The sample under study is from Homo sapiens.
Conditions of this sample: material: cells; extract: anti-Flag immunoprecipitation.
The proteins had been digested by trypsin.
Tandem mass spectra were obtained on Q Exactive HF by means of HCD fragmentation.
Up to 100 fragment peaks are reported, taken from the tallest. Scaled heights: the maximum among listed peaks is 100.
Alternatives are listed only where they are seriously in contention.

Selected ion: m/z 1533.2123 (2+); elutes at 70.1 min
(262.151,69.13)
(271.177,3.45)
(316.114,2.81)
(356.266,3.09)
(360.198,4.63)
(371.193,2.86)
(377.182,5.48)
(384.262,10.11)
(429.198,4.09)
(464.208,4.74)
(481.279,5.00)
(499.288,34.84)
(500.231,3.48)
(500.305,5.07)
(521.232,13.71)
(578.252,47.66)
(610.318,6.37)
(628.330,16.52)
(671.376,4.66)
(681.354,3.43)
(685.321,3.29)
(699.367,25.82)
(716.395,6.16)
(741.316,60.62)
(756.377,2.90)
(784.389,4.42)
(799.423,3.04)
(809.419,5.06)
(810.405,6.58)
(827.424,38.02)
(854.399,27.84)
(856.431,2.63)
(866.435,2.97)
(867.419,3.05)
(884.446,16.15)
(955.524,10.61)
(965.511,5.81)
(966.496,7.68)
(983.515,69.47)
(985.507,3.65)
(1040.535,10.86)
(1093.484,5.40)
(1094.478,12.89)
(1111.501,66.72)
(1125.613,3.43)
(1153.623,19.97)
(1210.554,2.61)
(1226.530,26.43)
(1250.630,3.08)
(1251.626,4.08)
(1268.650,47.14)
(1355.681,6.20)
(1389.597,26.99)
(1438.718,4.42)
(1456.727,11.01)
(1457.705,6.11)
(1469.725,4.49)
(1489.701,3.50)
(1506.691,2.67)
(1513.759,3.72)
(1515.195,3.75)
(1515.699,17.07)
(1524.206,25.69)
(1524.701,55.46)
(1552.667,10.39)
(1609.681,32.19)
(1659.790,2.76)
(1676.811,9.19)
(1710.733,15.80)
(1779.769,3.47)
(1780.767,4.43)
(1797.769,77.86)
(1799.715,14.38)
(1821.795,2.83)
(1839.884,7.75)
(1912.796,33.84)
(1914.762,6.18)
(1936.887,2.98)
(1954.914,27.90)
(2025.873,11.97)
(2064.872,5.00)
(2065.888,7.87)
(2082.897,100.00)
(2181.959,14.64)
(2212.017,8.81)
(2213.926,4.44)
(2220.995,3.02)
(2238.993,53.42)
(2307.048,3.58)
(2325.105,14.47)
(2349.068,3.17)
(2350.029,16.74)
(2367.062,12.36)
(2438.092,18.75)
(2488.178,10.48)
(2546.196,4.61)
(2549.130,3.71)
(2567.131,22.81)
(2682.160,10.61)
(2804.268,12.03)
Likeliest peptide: KAALDEAQGVGLDSTGYYDQEIYGGSDSR
Confidence: 99%
Other possibilities: none
Modifications: none; Molecular formula: C130H197N35O51; Calculated monoisotopic mass: 3064.3898 Da; Mass error: +6.6 ppm; Bonds covered: 24 of 28; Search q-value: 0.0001; From protein: Splicing factor 3B subunit 1 (SF3B1, O75533); Position in protein: 22-50; Order taken from the database: K1-A3, Q20-E21, S28-R29
Identified fragments: 262.151 -> y2+; 271.177 -> b3+; 316.114 -> DEA internal; 356.266 -> a4+; 371.193 -> QEI internal; 377.182 -> y3+; 384.262 -> b4+; 429.198 -> ALDE internal; 464.208 -> y4+; 481.279 -> b5-H2O+; 499.288 -> b5+; 521.232 -> y5+; 578.252 -> y6+; 610.318 -> b6-H2O+; 628.330 -> b6+; 671.376 -> a7+; 681.354 -> b7-H2O+; 699.367 -> b7+; 741.316 -> y7+; 809.419 -> b8-H2O+; 810.405 -> b8-NH3+; 827.424 -> b8+; 854.399 -> y8+; 866.435 -> b9-H2O+; 867.419 -> b9-NH3+; 884.446 -> b9+; 955.524 -> a10+; 965.511 -> b10-H2O+; 966.496 -> b10-NH3+; 983.515 -> b10+; 1040.535 -> b11+; 1093.484 -> y10-H2O+; 1094.478 -> y10-NH3+; 1111.501 -> y10+; 1153.623 -> b12+; 1210.554 -> y23-H2O++; 1226.530 -> y11+; 1250.630 -> b13-H2O+; 1251.626 -> b13-NH3+; 1268.650 -> b13+; 1355.681 -> b14+; 1389.597 -> y12+; 1438.718 -> b15-H2O+; 1456.727 -> b15+; 1513.759 -> b16+; 1524.206 -> parent-H2O++; 1524.701 -> parent-NH3++; 1552.667 -> y13+; 1609.681 -> y14+; 1659.790 -> b17-NH3+; 1676.811 -> b17+; 1710.733 -> y15+; 1779.769 -> y16-H2O+; 1780.767 -> y16-H2O+ isotope; 1797.769 -> y16+; 1839.884 -> b18+; 1912.796 -> y17+; 1936.887 -> b19-H2O+; 1954.914 -> b19+; 2025.873 -> y18+; 2064.872 -> y19-H2O+; 2065.888 -> y19-NH3+; 2082.897 -> y19+; 2181.959 -> y20+; 2212.017 -> b21+; 2220.995 -> y21-H2O+; 2238.993 -> y21+; 2307.048 -> b22-H2O+; 2325.105 -> b22+; 2349.068 -> y22-H2O+; 2350.029 -> y22-NH3+; 2367.062 -> y22+; 2438.092 -> y23+; 2488.178 -> b23+; 2549.130 -> y24-H2O+; 2567.131 -> y24+; 2682.160 -> y25+; 2804.268 -> b27+